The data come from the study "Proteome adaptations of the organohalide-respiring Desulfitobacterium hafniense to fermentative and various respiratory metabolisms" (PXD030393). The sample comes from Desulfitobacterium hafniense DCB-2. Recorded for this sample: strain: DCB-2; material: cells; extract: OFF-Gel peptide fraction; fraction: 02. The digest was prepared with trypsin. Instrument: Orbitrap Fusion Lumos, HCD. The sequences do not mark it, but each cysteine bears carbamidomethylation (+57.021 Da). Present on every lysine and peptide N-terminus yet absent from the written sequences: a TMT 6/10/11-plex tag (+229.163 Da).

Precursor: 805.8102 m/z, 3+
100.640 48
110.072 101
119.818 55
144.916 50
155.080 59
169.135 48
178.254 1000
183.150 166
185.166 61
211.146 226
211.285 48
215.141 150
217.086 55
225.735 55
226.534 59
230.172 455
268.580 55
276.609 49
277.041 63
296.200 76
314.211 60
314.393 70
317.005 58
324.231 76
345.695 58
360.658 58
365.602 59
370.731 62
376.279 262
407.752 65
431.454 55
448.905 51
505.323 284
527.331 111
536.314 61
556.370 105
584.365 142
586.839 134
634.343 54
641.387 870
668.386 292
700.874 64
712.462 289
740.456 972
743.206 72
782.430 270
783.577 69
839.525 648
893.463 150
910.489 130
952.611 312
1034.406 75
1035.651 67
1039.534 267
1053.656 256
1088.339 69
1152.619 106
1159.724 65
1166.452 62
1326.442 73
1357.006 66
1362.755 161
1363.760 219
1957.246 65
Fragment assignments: y1 +K = 376.279, y2 +E = 505.323, y3 +Y = 668.386, y4 +N = 782.430, y5 +Q = 910.489, y6 +E = 1039.534, y7 +L = 1152.619, y9 +PL = 1362.755, b4 = 584.365, b5 +G = 641.387, b6 +V = 740.456, b7 +V = 839.525, b8 +I = 952.611, b9 +T = 1053.656, y5-NH3 = 893.463, b9-H2O = 1035.651, a4 = 556.370, a6 = 712.462, internal-PI-CO = 183.150, internal-PI = 211.146, internal-IT = 215.141, internal-VIT-H2O = 296.200, internal-VIT = 314.211, internal-PLL = 324.231, cleaved tag = 230.172, y9 iso1 = 1363.760
Best match: SGPIGVVITPLLEQNYEK [99%]
PTMs: only the fixed ones
Calculated monoisotopic mass: 2414.3827 Da
Intensity explained: 67%
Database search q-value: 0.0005
Protein: Iron-sulfur cluster binding protein (Dhaf_3260, B8G1M6)
Measured neutral mass: 2414.409 Da
Cleavage: one end was not made by the enzyme